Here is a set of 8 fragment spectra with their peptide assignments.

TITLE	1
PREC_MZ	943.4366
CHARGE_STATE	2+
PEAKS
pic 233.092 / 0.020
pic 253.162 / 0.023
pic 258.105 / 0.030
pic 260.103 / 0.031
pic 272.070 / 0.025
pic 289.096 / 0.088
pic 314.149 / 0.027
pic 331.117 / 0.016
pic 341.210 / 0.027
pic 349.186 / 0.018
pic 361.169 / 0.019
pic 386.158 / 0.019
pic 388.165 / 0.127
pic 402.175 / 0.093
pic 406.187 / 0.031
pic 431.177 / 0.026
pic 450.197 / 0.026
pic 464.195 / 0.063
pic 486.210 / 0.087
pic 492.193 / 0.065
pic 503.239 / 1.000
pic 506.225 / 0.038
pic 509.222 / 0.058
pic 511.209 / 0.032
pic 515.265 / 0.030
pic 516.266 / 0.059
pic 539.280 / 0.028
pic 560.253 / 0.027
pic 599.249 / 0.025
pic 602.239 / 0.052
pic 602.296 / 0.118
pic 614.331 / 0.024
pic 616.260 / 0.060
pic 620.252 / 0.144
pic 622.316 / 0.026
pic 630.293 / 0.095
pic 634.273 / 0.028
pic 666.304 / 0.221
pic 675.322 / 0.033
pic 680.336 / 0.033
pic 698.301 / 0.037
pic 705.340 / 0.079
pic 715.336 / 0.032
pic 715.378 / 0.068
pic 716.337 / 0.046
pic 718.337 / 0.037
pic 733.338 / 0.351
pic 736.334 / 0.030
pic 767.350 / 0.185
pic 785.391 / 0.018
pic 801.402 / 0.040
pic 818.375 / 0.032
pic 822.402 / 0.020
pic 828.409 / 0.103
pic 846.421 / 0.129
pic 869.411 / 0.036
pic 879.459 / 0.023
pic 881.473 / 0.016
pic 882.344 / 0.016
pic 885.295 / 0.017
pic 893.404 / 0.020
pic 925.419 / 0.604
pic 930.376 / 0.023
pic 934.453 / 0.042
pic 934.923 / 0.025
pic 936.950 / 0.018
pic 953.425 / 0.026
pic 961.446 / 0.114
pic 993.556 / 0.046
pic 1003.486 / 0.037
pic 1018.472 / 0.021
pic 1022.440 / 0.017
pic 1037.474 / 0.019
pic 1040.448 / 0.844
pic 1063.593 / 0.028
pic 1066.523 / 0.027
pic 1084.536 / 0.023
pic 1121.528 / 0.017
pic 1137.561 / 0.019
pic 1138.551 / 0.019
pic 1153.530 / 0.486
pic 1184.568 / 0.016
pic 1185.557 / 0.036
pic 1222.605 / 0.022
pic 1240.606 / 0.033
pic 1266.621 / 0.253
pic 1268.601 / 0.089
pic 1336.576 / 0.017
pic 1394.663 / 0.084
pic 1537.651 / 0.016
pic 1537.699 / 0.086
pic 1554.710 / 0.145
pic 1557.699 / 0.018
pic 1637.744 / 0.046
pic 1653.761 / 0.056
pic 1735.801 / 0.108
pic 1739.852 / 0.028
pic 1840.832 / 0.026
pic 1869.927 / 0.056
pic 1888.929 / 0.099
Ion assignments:
y3 +AC(+57.02)R 406.187
y4 +P 503.239
y5 +Y 666.304
y6 +T 767.350
y8 +GT 925.419
y9 +D 1040.448
y10 +I 1153.530
y11 +L 1266.621
y12 +Q 1394.663
y13 +C(+57.02) 1554.710
y14 +V 1653.761
b2 +MT 233.092
b4 +VC(+57.02) 492.193
b5 +Q 620.252
b6 +L 733.338
b7 +I 846.421
b8 +D 961.446
b9 +G 1018.472
y4-NH3 486.210
y9-H2O 1022.440
b3-H2O 314.149
b5-H2O 602.239
b7-H2O 828.409
a6 705.340
precursor-NH3²⁺ 934.923
internal-C(+57.02)Q 289.096
internal-VC(+57.02)Q 388.165
internal-C(+57.02)QLI 515.265
Potential peptides:
1. MTVC(+57.02)QLIDGTTYPAC(+57.02)R, 0.99

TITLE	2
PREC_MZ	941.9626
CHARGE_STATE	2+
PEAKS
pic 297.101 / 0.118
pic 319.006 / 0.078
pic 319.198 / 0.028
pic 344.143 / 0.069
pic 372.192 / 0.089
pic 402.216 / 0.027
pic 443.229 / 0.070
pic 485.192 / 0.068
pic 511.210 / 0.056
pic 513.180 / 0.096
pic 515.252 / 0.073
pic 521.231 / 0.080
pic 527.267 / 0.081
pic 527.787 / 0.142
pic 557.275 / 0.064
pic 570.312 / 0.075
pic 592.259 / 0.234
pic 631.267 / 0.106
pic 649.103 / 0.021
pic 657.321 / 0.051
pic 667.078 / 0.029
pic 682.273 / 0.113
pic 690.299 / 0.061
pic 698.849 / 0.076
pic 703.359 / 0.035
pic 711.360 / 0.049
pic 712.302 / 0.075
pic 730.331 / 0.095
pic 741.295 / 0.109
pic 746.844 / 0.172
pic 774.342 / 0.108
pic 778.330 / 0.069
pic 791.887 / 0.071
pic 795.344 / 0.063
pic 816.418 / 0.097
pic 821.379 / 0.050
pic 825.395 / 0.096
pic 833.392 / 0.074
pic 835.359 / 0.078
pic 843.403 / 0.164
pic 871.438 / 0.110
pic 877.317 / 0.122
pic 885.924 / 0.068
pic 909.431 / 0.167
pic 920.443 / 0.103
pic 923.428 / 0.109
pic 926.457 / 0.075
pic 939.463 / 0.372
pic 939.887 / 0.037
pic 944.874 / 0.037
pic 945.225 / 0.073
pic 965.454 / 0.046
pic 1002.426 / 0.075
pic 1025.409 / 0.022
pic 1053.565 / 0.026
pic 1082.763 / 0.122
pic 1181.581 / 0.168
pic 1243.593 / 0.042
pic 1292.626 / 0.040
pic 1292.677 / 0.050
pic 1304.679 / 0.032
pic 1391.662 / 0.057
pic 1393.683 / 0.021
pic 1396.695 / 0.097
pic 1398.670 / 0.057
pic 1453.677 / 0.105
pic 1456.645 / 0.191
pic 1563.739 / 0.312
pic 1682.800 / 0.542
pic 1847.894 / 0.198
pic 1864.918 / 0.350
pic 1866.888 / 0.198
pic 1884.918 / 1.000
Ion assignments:
y5 592.259
y8 +PLH 939.463
y10 +EL 1181.581
y12 +SQ 1396.695
y12²⁺ 698.849
y13 +G 1453.677
y15 +TQ 1682.800
b13²⁺ 703.359
y6-NH3 712.302
y7-NH3 825.395
y11-NH3 1292.626
y14-H2O 1563.739
y15-NH3²⁺ 833.392
b9-H2O 926.457
Potential peptides:
1. LSTQGSQELPLHNTDSR, 0.90

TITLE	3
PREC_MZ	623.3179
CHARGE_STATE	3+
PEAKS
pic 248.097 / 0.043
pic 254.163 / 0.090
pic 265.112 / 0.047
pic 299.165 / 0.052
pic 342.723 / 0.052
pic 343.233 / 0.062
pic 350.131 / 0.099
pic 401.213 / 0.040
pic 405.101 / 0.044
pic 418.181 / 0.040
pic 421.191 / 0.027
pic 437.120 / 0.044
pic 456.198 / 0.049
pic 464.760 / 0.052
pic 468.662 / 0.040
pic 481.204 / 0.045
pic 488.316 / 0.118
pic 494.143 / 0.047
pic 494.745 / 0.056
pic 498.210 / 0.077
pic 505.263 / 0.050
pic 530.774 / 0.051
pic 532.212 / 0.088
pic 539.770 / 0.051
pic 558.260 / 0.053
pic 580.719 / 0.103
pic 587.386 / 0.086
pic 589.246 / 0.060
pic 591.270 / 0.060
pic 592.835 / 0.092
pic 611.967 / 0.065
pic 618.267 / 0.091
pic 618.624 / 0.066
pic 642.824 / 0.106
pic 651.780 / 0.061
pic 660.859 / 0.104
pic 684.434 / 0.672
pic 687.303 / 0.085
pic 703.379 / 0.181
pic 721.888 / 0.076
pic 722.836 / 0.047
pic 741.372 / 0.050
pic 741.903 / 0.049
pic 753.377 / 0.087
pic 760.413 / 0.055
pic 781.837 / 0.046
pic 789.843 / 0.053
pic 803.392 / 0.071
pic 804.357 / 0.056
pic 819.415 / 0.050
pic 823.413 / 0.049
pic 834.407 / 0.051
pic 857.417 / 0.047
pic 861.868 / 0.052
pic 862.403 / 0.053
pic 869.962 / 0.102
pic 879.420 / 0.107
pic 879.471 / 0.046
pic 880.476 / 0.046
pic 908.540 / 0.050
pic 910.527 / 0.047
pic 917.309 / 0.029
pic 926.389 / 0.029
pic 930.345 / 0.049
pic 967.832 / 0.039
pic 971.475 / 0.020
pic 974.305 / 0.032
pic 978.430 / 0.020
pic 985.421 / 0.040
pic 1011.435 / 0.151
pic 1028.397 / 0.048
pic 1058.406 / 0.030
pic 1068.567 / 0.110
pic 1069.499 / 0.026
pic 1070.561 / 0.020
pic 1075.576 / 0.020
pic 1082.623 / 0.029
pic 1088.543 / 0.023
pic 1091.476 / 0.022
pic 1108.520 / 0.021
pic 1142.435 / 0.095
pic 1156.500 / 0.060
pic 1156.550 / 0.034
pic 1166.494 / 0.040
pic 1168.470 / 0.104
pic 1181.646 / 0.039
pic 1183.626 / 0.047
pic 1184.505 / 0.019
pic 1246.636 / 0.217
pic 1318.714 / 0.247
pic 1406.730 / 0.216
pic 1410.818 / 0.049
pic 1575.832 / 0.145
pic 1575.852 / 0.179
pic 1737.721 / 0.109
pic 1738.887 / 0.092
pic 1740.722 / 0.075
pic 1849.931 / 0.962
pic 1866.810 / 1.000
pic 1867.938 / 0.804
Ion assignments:
y4 488.316
y5 +V 587.386
y6 +P 684.434
y6²⁺ 342.723
y8 +SH 908.540
y9 +C(+57.02) 1068.567
y10 +I 1181.646
y11 +H 1318.714
y12²⁺ +S 703.379
y14 +GL 1575.852
y15 +Y 1738.887
y15²⁺ 869.962
b3 +EYG 350.131
b6 +LSH 687.303
b10 1184.505
b10-H2O 1166.494
precursor 1867.938
internal-SHIC(+57.02) 498.210
Potential peptides:
1. EYGLSHIC(+57.02)SHPVLVTR, 0.99

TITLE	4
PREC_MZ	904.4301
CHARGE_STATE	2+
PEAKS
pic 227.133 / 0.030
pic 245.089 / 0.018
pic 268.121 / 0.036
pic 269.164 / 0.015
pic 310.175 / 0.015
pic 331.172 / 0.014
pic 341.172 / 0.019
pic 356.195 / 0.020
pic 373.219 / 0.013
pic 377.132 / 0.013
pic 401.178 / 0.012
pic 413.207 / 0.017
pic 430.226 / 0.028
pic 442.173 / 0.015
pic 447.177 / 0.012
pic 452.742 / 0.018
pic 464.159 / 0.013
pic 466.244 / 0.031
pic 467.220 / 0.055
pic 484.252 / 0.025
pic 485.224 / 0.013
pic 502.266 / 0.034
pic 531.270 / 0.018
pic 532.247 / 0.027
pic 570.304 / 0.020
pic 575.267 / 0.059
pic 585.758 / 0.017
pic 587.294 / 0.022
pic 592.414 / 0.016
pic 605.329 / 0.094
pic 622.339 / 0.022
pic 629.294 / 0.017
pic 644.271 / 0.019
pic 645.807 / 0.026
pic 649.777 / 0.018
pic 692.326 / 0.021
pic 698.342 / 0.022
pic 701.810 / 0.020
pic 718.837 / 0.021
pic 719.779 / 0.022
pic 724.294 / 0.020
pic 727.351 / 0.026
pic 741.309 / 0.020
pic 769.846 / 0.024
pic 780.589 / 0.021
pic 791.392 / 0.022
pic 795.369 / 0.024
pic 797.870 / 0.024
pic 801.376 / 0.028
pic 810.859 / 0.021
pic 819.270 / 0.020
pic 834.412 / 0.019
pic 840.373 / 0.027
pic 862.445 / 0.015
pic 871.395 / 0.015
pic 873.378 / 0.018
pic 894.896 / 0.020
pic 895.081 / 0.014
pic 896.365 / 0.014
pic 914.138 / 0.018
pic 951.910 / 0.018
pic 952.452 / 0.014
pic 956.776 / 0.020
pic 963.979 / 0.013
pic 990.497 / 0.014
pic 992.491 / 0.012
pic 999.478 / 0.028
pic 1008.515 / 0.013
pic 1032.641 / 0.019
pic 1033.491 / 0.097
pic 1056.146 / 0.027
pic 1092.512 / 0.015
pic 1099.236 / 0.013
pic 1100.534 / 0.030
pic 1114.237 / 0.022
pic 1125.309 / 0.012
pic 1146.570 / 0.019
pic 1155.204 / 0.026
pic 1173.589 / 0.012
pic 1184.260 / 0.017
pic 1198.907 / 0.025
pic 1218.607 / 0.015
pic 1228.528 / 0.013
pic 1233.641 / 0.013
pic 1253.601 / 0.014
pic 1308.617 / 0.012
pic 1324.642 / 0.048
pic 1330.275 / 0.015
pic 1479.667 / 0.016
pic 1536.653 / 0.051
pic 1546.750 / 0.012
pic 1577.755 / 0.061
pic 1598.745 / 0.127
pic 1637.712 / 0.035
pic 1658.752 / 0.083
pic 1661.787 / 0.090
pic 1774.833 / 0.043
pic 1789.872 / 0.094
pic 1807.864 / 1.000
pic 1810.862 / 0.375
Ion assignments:
y5 575.267
y10 999.478
y13 +PDL 1324.642
b4 356.195
b5 +Q 484.252
b10 1008.515
b13 +PGA 1233.641
b16 +PSE 1546.750
b17 +D 1661.787
b5-H2O 466.244
b5-NH3 467.220
b9-H2O 862.445
b10-H2O 990.497
Potential peptides:
1. QGVAQPDLAQPGAPSEDK, 0.90

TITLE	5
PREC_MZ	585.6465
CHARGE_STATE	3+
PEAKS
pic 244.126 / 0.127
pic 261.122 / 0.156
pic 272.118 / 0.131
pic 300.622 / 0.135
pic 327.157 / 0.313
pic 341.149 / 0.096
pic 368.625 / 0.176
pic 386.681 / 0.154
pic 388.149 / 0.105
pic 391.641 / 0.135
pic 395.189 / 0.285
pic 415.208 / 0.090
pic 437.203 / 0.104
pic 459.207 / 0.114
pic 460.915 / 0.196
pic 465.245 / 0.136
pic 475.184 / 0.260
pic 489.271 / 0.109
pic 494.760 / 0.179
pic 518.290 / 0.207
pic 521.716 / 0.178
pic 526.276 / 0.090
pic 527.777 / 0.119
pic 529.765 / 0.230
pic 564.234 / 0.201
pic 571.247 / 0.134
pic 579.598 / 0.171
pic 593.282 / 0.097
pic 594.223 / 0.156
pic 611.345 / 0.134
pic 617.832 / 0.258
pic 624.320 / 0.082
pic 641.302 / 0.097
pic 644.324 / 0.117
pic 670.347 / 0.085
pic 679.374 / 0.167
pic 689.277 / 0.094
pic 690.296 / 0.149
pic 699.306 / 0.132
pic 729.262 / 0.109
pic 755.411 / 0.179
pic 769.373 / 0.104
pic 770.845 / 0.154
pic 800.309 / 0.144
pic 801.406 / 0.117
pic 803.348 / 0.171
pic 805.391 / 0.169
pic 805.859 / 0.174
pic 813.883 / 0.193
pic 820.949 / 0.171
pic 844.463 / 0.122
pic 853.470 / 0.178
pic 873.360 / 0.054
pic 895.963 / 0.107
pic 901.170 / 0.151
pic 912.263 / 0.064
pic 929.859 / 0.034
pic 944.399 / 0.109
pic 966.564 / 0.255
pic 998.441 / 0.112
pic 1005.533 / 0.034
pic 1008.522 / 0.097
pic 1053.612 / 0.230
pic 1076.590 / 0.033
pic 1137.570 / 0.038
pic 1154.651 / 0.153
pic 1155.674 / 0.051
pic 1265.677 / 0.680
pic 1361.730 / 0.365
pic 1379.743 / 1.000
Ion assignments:
y5 611.345
y7 +LE 853.470
y8 +L 966.564
y9 +S 1053.612
y10 +T 1154.651
y12 +PQ 1379.743
y9-H2O²⁺ 518.290
y11-NH3 1265.677
y12-H2O 1361.730
y13-NH3²⁺ 755.411
internal-EHVV 465.245
Potential peptides:
1. LDFPQTSLLEHVVEK, 0.90

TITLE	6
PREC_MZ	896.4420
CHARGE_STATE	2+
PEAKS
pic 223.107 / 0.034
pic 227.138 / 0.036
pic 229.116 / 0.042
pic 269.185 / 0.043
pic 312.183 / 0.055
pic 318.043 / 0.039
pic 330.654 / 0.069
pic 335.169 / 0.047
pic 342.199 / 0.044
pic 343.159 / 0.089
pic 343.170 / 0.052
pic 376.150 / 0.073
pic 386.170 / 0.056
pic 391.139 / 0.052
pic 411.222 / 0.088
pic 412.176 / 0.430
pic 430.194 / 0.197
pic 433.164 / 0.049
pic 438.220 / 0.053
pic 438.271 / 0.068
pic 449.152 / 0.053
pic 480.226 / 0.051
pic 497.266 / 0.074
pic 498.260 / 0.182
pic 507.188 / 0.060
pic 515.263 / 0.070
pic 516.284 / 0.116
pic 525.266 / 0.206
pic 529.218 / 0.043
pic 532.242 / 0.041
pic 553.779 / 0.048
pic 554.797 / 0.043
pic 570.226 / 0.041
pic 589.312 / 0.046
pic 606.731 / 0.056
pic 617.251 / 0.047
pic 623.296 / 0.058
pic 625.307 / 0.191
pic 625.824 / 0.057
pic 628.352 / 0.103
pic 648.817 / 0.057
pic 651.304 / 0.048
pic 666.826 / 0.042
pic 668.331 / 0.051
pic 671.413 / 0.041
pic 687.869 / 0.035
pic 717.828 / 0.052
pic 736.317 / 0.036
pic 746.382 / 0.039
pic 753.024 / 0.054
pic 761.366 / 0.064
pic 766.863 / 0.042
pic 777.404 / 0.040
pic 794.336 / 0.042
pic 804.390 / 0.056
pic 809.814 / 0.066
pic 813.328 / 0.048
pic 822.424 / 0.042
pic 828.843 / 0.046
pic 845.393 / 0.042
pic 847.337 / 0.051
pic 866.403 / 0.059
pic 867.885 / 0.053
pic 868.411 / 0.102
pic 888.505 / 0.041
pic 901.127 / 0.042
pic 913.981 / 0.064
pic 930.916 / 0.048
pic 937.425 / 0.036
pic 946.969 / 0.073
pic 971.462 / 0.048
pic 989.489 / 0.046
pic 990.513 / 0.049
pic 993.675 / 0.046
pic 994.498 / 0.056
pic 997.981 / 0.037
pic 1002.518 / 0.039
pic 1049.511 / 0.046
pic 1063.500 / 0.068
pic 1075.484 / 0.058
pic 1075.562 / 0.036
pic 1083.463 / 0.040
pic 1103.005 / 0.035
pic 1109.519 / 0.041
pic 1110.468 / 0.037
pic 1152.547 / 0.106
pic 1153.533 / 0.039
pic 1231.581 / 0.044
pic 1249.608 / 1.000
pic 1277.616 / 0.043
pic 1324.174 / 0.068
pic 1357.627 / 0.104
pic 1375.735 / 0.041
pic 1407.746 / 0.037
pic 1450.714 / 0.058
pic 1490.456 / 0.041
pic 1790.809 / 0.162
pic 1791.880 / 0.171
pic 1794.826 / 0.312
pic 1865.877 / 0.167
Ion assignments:
y9 989.489
y10 +Y 1152.547
y11 +P 1249.608
y11²⁺ 625.307
b2 +DL 229.116
b3 +N 343.159
b4 +S 430.194
y3-H2O 343.170
y9-H2O 971.462
y11-H2O 1231.581
b4-H2O 412.176
b5-H2O 525.266
b6-NH3 623.296
precursor 1791.880
Potential peptides:
1. DLNSLPYGDLTEIGER, 0.90

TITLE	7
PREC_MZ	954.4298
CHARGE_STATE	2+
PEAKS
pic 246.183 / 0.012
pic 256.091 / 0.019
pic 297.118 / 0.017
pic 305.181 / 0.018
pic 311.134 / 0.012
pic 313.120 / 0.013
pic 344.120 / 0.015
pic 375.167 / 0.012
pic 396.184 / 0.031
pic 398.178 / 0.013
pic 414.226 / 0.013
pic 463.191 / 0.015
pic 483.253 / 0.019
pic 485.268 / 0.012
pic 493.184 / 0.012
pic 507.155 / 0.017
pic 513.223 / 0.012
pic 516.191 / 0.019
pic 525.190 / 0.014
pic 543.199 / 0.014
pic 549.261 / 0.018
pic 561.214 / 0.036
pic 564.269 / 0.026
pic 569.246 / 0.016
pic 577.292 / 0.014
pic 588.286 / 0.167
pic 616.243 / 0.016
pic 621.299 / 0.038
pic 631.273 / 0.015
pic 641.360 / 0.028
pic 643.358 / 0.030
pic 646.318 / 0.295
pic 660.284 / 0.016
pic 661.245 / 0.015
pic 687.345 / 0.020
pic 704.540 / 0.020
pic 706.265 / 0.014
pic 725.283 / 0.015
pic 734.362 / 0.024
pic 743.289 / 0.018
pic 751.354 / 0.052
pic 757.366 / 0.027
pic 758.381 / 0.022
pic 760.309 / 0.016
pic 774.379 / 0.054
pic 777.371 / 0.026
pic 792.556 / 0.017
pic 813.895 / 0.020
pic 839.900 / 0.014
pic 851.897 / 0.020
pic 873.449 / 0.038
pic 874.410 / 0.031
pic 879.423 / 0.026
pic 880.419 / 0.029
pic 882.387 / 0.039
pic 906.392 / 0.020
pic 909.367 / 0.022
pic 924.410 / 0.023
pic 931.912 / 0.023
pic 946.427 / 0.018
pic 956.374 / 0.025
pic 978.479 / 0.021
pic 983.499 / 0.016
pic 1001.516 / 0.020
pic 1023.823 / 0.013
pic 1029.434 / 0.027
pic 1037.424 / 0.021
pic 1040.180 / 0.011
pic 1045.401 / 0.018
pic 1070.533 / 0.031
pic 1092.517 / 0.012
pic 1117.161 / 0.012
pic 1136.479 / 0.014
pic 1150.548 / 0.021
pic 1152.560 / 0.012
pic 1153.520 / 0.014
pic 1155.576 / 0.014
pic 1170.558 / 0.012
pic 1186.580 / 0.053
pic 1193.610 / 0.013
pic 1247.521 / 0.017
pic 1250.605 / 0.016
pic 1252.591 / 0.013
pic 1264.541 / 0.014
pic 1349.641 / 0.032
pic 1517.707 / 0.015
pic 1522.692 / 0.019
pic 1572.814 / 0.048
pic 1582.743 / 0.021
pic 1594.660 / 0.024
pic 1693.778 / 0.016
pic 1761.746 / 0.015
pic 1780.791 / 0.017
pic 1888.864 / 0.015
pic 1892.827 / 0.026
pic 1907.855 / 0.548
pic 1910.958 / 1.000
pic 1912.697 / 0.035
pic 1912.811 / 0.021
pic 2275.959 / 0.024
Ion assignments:
y5 588.286
y6 +Y 751.354
y7 +Q 879.423
y8 +V 978.479
y9 +N 1092.517
y11 +TG 1250.605
y12 +V 1349.641
b3-H2O 256.091
b4-H2O 313.120
precursor 1907.855
Potential peptides:
1. ESGGNNVTGNVQYPGVC(+57.02)R, 0.90

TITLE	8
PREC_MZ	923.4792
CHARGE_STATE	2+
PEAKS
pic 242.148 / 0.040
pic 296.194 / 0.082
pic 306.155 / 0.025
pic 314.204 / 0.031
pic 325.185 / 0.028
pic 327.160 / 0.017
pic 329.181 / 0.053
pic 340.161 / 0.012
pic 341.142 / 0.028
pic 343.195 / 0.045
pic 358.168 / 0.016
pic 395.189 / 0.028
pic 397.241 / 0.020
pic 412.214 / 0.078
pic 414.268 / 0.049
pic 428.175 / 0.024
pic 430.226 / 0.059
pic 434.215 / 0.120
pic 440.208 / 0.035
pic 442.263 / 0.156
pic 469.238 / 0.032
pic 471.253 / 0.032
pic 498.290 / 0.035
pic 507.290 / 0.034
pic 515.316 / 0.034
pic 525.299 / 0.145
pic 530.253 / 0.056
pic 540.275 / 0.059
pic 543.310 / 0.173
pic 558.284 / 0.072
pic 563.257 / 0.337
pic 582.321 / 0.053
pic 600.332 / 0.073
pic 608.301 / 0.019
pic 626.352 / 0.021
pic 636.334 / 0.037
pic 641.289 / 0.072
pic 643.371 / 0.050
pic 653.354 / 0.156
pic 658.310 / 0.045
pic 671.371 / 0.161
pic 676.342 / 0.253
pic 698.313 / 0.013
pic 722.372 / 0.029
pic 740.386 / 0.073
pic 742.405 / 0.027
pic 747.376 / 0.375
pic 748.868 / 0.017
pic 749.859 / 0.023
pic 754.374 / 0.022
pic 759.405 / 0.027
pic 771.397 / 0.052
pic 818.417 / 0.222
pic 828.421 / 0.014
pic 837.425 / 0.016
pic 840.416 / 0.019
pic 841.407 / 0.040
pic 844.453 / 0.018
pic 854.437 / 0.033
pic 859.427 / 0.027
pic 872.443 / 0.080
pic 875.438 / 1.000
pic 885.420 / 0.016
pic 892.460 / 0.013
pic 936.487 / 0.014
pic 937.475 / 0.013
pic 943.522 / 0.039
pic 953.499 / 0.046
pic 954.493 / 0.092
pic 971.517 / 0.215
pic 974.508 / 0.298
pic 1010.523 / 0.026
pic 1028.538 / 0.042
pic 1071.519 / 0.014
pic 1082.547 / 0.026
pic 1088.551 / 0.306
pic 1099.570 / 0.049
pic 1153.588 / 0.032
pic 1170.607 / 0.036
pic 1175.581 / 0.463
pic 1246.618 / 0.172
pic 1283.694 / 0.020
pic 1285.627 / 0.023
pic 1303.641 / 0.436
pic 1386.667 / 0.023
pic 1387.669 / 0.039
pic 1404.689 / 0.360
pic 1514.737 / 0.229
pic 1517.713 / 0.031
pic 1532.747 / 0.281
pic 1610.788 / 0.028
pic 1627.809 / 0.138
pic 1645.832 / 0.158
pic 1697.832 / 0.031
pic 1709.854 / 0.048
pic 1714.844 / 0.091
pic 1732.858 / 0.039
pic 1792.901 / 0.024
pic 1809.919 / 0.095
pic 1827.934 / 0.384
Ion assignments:
y2 +MR 306.155
y3 +Q 434.215
y4 +E 563.257
y5 +I 676.342
y6 +A 747.376
y7 +A 818.417
y8 +G 875.438
y9 +V 974.508
y10 +N 1088.551
y11 +S 1175.581
y12 +A 1246.618
y13 +G 1303.641
y14 +T 1404.689
y15 +Q 1532.747
y16 +L 1645.832
y17 +S 1732.858
b3 +LSL 314.204
b4 +Q 442.263
b5 +T 543.310
b6 +G 600.332
b7 +A 671.371
b9 +SN 872.443
b10 +V 971.517
b11 +G 1028.538
b12 +A 1099.570
b13 +A 1170.607
b14 +I 1283.694
y10-NH3 1071.519
y13-H2O 1285.627
y14-H2O 1386.667
y14-NH3 1387.669
y15-H2O 1514.737
y16-H2O 1627.809
y17-H2O 1714.844
b3-H2O 296.194
b5-H2O 525.299
b6-H2O 582.321
b7-H2O 653.354
b8-H2O 740.386
b9-H2O 854.437
b10-H2O 953.499
b10-NH3 954.493
b11-H2O 1010.523
b12-NH3 1082.547
b13-NH3 1153.588
a4 414.268
a5 515.316
a9 844.453
a10 943.522
internal-LQ 242.148
internal-LQT-H2O 325.185
internal-SLQ 329.181
internal-LQT 343.195
internal-QTGA 358.168
internal-SLQT 430.226
Potential peptides:
1. LSLQTGASNVGAAIEQMR, 0.99

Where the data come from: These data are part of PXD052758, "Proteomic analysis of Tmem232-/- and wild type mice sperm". organism=Mus musculus. Sperm lysed in 8 M urea with protease inhibitors, sonicated, BCA-quantified, trypsin-digested, TMT-labelled; UPLC coupled to timsTOF Pro; MaxQuant search against UniProt mouse. enzyme=trypsin. Tandem mass spectra were obtained on timsTOF Pro. Processing: isotope clusters collapsed and converted to charge 1; other peaks left as measured.